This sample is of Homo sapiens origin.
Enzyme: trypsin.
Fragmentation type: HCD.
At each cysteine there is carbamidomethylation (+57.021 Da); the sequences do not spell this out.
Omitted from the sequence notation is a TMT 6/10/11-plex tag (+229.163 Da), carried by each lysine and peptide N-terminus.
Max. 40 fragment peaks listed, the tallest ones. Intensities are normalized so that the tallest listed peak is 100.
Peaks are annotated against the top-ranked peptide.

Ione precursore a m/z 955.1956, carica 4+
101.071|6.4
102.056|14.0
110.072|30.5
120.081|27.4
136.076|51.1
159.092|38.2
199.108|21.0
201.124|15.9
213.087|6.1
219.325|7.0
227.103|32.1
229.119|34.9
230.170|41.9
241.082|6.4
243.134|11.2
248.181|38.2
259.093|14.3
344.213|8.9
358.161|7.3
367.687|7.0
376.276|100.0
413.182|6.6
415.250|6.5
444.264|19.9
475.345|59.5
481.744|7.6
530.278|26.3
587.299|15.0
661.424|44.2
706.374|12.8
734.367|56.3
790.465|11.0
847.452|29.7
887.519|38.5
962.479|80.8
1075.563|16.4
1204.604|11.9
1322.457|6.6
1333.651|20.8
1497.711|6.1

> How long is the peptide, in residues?
A total of 29 residues.

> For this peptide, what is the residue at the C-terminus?
Lysine (K)

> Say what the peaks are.
y1+ = 376.276; y2+ = 475.345; y3+ = 661.424; y4+ = 790.465; y5+ = 887.519; y5++ = 444.264; b1+ = 344.213; b2+ = 415.250; b3+ = 530.278; b4+ = 587.299; b5+ = 734.367; b6+ = 847.452; b7+ = 962.479; b8+ = 1075.563; b9+ = 1204.604; b10+ = 1333.651; a5+ = 706.374; internal-EP-CO = 199.108; internal-ID-CO = 201.124; internal-EP = 227.103; internal-ID = 229.119; internal-EE-H2O = 241.082; internal-LE = 243.134; internal-EE = 259.093; internal-DLE = 358.161; internal-PEW = 413.182; imm(E) = 102.056; imm(H) = 110.072; imm(F) = 120.081; imm(Y) = 136.076; imm(W) = 159.092; whole tag = 230.170

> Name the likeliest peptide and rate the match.
NADGFIDLEEYIGDMYSHDGNTDEPEWVK 0.99

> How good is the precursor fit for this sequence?
Theoretical m/z 955.1950; mass error +0.7 ppm.

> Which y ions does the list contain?
y1, y2, y3, y4 and y5.

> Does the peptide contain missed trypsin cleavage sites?
None were missed.